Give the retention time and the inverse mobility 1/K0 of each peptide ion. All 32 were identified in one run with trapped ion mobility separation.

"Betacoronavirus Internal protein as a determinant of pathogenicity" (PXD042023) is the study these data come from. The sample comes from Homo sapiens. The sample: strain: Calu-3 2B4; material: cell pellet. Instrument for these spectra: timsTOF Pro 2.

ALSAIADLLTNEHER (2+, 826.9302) RT 41.3 min; 1/K0 = 1.117
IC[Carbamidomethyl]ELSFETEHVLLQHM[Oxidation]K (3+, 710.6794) RT 38.4 min; 1/K0 = 0.914
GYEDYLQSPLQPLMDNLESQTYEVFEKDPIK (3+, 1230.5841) RT 56.9 min; 1/K0 = 1.144
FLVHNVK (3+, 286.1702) RT 14.4 min; 1/K0 = 0.699
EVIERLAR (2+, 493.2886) RT 28.0 min; 1/K0 = 0.835
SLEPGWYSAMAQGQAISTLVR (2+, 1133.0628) RT 49.4 min; 1/K0 = 1.262
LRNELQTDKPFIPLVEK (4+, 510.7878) RT 36.6 min; 1/K0 = 0.860
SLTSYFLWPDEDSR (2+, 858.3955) RT 48.4 min; 1/K0 = 1.055
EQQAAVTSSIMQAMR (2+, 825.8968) RT 38.1 min; 1/K0 = 1.050
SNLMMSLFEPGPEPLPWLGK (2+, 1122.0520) RT 56.3 min; 1/K0 = 1.230
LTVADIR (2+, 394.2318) RT 25.3 min; 1/K0 = 0.774
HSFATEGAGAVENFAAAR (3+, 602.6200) RT 32.8 min; 1/K0 = 0.910
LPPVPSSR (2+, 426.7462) RT 39.2 min; 1/K0 = 0.759
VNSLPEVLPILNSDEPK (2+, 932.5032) RT 47.7 min; 1/K0 = 1.117
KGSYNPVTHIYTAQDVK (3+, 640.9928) RT 23.5 min; 1/K0 = 0.946
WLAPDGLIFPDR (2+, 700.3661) RT 48.0 min; 1/K0 = 0.974
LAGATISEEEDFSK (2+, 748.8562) RT 29.8 min; 1/K0 = 0.986
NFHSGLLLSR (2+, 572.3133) RT 28.8 min; 1/K0 = 0.861
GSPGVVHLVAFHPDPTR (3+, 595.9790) RT 31.7 min; 1/K0 = 0.867
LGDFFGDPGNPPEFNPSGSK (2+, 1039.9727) RT 43.5 min; 1/K0 = 1.156
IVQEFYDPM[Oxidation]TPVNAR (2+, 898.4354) RT 35.3 min; 1/K0 = 1.098
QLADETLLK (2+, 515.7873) RT 29.5 min; 1/K0 = 0.847
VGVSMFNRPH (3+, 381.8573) RT 23.0 min; 1/K0 = 0.717
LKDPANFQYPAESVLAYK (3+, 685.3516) RT 39.9 min; 1/K0 = 0.868
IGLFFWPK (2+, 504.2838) RT 49.9 min; 1/K0 = 0.836
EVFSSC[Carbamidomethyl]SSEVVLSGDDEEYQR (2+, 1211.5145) RT 37.2 min; 1/K0 = 1.227
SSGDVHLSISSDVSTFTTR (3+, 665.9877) RT 37.3 min; 1/K0 = 0.867
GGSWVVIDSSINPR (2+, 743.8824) RT 39.7 min; 1/K0 = 1.030
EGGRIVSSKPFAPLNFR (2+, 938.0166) RT 36.1 min; 1/K0 = 1.107
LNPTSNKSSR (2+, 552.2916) RT 40.3 min; 1/K0 = 0.896
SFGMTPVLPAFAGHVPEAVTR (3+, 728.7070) RT 45.8 min; 1/K0 = 0.915
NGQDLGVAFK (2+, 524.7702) RT 26.8 min; 1/K0 = 0.824